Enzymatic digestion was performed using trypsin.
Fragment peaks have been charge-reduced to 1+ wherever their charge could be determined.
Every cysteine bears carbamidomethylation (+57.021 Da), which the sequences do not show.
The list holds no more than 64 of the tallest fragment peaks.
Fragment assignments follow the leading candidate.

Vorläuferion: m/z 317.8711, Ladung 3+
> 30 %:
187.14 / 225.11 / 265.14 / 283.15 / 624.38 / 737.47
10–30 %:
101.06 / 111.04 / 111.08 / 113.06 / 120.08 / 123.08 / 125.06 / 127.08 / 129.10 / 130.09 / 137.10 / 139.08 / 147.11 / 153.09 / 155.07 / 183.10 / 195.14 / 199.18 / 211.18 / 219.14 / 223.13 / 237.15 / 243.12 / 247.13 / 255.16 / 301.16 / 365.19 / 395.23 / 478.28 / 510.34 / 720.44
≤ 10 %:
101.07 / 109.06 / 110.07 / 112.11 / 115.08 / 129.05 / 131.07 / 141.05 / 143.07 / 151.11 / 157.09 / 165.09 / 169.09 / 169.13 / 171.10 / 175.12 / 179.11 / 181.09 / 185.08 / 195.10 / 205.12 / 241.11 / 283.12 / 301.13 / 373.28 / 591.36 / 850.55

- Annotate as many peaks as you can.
  110.07: imm(H) | 129.10: y1-H2O | 130.09: y1-NH3 | 147.11: y1 | 187.14: y3²⁺ | 365.19: internal-LNH | 373.28: y3 | 478.28: internal-LLNH | 510.34: y4 | 624.38: y5 | 720.44: y6-NH3 | 737.47: y6 | 850.55: y7

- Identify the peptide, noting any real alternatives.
  TLLNHLLK, probability 0.99

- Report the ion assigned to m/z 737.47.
  m/z 737.47 is identified as y6, representing the last 6 residues (LNHLLK), charge 1+.

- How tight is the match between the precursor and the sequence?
  Using the theoretical m/z of 317.8710, one obtains an error of +0.2 ppm.

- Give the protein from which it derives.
  Cullin-4 (LOC104211991, A0A1U7VB00, Nicotiana sylvestris), residues 274 to 281 (shared; other genes: 1).